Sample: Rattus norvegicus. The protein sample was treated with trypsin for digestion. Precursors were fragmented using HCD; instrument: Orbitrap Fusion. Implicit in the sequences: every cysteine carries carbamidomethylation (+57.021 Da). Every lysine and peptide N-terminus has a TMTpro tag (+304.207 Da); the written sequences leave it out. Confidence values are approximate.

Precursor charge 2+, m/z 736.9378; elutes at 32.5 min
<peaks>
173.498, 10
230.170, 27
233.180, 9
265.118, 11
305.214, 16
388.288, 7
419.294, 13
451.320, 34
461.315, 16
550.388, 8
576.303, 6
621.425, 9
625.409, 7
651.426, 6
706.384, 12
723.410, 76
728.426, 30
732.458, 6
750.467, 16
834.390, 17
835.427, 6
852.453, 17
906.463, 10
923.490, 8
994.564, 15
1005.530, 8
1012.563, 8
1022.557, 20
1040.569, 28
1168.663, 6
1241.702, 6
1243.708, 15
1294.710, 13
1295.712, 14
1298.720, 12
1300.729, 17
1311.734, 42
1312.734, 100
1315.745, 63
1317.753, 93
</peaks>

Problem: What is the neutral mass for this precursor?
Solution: 1471.861 Da, where the mass equals 2 times (m/z − 1.00728).

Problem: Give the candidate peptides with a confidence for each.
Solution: RFDEAVK - very strong, 99%

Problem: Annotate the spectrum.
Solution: {"y1": 451.320, "y2": 550.388, "y3": 621.425, "y4": 750.467, "y6": 1012.563, "b1": 461.315, "b3": 723.410, "b4": 852.453, "b5": 923.490, "b6": 1022.557, "y4-18": 732.458, "b3-17": 706.384, "b4-17": 835.427, "b5-17": 906.463, "b6-17": 1005.530, "a6": 994.564, "p-17^2+": 728.426, "tag ion": 305.214}

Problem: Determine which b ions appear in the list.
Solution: b1, b3, b4, b5 and b6.

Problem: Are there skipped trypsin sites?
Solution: 1 skipped, after R1.